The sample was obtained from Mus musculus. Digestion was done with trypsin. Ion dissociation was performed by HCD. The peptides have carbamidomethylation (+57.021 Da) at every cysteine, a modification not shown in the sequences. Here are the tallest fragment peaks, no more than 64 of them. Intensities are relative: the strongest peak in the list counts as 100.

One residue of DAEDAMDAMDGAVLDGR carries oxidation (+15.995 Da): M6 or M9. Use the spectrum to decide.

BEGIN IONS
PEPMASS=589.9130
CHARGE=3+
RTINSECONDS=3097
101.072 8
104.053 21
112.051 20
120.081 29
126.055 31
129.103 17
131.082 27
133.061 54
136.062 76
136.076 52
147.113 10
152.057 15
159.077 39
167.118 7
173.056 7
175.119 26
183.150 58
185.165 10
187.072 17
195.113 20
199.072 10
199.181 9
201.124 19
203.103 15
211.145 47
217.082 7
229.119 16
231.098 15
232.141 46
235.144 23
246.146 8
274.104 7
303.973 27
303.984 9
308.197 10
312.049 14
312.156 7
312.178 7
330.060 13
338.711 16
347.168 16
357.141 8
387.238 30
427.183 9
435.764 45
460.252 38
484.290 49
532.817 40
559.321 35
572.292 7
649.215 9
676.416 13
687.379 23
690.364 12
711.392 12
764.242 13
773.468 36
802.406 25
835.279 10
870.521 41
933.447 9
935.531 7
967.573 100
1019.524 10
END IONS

M6 fits b(6) at 649.215, b(7) at 764.242 and b(8) at 835.279; the alternative, M9, fails to. The modification resides on M6; written in full, DAEDAM(ox)DAMDGAVLDGR.

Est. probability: 0.99
Peak identities: 104.05 is M immonium; 159.08 is a(2); 175.12 is y(1); 187.07 is b(2); 232.14 is y(2); 347.17 is y(3); 460.25 is y(4); 559.32 is y(5); 649.22 is b(6); 687.38 is y(7); 764.24 is b(7); 802.41 is y(8); 835.28 is b(8); 933.45 is y(9)